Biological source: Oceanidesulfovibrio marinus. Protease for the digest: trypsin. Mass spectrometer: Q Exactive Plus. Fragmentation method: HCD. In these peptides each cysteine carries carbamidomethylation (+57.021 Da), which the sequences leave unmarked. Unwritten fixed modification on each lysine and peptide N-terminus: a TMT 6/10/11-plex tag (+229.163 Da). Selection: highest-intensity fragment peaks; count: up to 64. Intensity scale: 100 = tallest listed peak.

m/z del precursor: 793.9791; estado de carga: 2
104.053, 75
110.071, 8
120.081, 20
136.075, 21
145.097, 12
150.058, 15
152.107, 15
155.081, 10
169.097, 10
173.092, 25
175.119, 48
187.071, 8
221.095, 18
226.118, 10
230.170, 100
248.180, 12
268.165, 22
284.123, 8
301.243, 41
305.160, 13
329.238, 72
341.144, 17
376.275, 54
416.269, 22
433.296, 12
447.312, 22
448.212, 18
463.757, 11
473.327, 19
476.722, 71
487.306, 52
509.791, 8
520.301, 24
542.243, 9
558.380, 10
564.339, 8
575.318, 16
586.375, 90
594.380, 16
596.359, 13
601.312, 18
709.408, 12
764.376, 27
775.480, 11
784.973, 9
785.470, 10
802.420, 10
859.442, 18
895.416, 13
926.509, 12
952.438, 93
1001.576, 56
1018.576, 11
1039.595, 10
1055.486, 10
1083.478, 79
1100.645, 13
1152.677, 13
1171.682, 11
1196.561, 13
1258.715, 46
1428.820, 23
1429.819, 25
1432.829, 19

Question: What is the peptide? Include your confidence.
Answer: {"VSAVPENLLIFR": "99%"}

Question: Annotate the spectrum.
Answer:
230.170	intact tag
586.375	b4
329.238	b1
1001.576	y8
487.306	b3
175.119	y1
1258.715	y11
301.243	a1
416.269	b2
268.165	int. AVP
120.081	immonium F
341.144	int. PEN
1100.645	y9
305.160	y2-NH3
1152.677	b9
926.509	b7
1171.682	y10
775.480	y6
558.380	a4
785.470	prec-H2O++ 13C
1039.595	b8
784.973	prec-H2O++

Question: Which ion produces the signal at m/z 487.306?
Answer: The peak at m/z 487.306 belongs to b3, i.e. the first 3 residues (VSA), charge 1+.

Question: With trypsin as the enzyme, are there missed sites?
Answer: Missed sites: 0.

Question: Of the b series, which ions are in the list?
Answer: b1, b2, b3, b4, b7, b8 and b9.

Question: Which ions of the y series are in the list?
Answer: y1, y6, y8, y9, y10 and y11.